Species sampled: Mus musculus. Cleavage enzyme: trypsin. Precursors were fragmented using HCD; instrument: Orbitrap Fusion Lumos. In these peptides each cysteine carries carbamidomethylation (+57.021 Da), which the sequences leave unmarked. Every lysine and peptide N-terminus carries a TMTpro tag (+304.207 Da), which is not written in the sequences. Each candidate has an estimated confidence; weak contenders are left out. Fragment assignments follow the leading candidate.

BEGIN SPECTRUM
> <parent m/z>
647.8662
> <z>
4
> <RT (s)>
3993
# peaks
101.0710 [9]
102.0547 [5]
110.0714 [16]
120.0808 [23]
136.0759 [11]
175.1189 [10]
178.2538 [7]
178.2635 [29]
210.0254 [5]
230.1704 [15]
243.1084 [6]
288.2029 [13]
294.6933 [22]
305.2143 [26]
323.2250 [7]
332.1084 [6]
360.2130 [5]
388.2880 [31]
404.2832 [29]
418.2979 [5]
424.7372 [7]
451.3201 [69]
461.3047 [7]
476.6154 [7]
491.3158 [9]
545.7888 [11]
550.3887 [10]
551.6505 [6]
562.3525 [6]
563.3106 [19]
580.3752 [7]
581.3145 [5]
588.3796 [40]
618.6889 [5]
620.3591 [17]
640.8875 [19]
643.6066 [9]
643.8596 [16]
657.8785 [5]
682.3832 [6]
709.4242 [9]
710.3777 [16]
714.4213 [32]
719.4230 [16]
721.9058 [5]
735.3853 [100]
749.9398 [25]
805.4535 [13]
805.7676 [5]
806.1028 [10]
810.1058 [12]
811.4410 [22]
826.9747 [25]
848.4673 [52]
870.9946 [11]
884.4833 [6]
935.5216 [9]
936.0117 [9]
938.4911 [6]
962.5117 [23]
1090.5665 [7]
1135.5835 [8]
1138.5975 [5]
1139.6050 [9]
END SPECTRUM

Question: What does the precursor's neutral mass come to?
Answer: By the relation M = (m/z − 1.00728) × 4, M is 2587.436 Da.

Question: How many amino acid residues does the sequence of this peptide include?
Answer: Residues: 14.

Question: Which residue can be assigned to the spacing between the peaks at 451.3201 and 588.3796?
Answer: Here the gap is 137.0595, a match for histidine (H) with its residue mass of 137.0589.

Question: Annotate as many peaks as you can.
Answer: 451.3201 = y1 +K, 588.3796 = y2 +H, 294.6933 = y2^2+, 719.4230 = y3 +M, 360.2130 = y3^2+, 424.7372 = y4^2+ +E, 640.8875 = y5^2+ +K, 714.4213 = y6^2+ +F, 476.6154 = y6^3+, 749.9398 = y7^2+ +A, 618.6889 = y10^3+ +LNQ, 404.2832 = b1 +V, 491.3158 = b2 +S, 620.3591 = b3 +E, 735.3853 = b4 +D, 848.4673 = b5 +L, 962.5117 = b6 +N, 1090.5665 = b7 +Q, 870.9946 = b10^2+ +AFK, 935.5216 = b11^2+ +E, 805.4535 = y8-17^2+, 643.6066 = precursor-17^4+, 243.1084 = internal NQ, 332.1084 = internal SED, 562.3525 = internal KE, 580.3752 = internal FK, 709.4242 = internal FKE, 101.0710 = imm Q, 102.0547 = imm E, 110.0714 = imm H, 120.0808 = imm F, 305.2143 = whole tag, 643.8596 = precursor-17^4+ 13C

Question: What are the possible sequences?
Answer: VSEDLNQAFKEMHK (high)

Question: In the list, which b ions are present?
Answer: b1, b2, b3, b4, b5, b6, b7, b10 and b11.

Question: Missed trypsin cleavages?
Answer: The sequence shows 1: after K10.